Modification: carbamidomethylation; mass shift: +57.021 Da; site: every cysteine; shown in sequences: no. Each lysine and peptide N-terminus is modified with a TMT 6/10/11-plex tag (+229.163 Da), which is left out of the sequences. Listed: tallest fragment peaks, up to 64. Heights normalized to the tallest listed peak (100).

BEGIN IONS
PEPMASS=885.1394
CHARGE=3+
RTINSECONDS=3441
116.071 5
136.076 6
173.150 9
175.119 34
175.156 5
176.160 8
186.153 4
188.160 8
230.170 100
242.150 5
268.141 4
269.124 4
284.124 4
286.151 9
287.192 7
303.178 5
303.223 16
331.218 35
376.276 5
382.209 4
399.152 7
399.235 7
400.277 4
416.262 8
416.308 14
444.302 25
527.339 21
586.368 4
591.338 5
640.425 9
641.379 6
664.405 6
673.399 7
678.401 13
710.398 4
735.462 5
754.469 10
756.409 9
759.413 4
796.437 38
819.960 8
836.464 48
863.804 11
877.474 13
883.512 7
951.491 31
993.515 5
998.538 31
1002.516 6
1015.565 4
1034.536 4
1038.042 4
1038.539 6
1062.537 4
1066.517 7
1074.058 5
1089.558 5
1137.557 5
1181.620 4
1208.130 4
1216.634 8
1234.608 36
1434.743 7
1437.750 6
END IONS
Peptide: TLM[+15.9949]LNEDKPADDYSAVLQR 99%
Modifications: oxidation on M3 | Calculated monoisotopic mass: 2652.3835 Da | Mass error: +4.9 ppm | Explained intensity: 75% | Bond coverage: 14 of 18 | From protein: Sarcalumenin (Srl, Q7TQ48) | Protein positions: 40-58 | Protein's organism: Mus musculus | Observed mass: 2652.396 Da
Assignments: 230.170 -> intact tag, 836.464 -> y7, 796.437 -> y12^2, 1234.608 -> y11, 331.218 -> b1, 175.119 -> y1, 998.538 -> b7-64, 951.491 -> y8, 444.302 -> b2, 527.339 -> b3-64, 303.223 -> a1, 416.308 -> a2, 863.804 -> prec-64^3, 754.469 -> b5-64, 640.425 -> b4-64, 286.151 -> y2-17, 416.262 -> y3, 673.399 -> y6, 399.152 -> int. PADD, 1066.517 -> y9, 399.235 -> y3-17, 883.512 -> b6-64, 641.379 -> int. DKPA, 136.076 -> imm(Y), 1137.557 -> y10, 242.150 -> int. LQ, 591.338 -> b3, 303.178 -> y2, 1034.536 -> a7, 710.398 -> b8^2, 1062.537 -> b7, 586.368 -> y5, 284.124 -> int. PAD

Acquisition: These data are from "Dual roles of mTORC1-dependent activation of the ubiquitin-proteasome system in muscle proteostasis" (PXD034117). Species of origin: Mus musculus. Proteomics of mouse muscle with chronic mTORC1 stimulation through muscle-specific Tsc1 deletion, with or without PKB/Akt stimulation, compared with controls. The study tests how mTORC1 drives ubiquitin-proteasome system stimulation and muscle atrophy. Experimental condition: material: skeletal muscle. Protease for the digest: trypsin. Note that the instrument was Q Exactive HF.